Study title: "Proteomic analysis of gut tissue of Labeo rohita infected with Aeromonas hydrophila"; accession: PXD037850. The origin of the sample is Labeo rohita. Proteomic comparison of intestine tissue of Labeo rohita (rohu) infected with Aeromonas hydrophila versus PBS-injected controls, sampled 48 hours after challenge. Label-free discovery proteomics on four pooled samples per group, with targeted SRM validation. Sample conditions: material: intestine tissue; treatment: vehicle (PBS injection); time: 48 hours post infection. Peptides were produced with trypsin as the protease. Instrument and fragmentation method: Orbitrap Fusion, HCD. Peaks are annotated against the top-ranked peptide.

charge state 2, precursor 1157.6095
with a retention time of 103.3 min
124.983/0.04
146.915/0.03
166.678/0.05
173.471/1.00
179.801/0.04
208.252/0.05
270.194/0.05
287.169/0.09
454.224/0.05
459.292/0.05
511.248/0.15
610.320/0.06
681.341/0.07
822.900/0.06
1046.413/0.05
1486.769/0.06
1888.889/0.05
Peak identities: y(14) (1486.769), b(4) (454.224), b(5) +G (511.248), b(6) +V (610.320)
Likeliest peptide: (-17.03)-QTLQGVAFPLDGEAVAALQQFK
Reliability: tentative